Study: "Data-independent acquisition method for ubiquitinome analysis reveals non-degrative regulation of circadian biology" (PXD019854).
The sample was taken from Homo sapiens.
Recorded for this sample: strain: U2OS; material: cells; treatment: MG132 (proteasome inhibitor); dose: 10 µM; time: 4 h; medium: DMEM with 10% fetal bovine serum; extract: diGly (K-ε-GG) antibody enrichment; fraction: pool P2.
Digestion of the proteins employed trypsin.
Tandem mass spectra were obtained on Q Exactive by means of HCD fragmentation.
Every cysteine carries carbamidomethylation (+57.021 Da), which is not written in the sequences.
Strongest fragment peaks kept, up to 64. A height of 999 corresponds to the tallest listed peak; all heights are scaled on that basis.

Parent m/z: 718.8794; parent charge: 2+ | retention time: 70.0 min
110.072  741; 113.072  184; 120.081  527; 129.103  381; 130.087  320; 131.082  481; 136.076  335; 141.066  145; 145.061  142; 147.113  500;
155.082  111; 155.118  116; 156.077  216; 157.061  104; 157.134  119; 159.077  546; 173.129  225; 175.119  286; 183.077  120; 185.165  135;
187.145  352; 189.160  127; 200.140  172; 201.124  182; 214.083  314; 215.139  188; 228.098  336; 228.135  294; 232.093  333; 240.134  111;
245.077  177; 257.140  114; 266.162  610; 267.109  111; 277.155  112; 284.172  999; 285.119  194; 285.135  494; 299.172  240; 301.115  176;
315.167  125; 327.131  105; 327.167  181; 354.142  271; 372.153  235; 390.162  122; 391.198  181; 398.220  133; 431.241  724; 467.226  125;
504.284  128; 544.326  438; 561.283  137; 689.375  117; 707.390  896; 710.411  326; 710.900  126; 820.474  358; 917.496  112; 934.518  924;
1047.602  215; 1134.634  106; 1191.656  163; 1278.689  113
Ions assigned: 147.11 [y1], 284.17 [y2], 431.24 [y3], 544.33 [y4], 707.39 [y5], 820.47 [y6], 934.52 [y7], 1047.60 [y8], 1134.63 [y9], 1191.66 [y10], 1278.69 [y11], 159.08 [b2], 390.16 [b5], 129.10 [y1-H2O], 130.09 [y1-NH3], 266.16 [y2-H2O], 917.50 [y7-NH3], 141.07 [b2-H2O], 228.10 [b3-H2O], 285.12 [b4-H2O], 372.15 [b5-H2O], 131.08 [a2], 145.06 [int. SG], 173.13 [int. SI-CO], 200.14 [int. IN-CO], 201.12 [int. SI], 214.08 [int. SSG-H2O], 228.14 [int. IN], 232.09 [int. SSG], 257.14 [int. FH-CO], 277.16 [int. IY], 285.14 [int. FH], 315.17 [int. SIN], 391.20 [int. NIY], 398.22 [int. LFH], 504.28 [int. INIY], 561.28 [int. YLFH], 110.07 [Imm-H], 120.08 [Imm-F], 136.08 [Imm-Y]
Sequences that fit:
1) ASSGSINIYLFHK, almost certain
Mods: none
Mass error: -1.2 ppm
Share of listed intensity explained: 77%
Bonds covered: 11 of 12
Taxon: Homo sapiens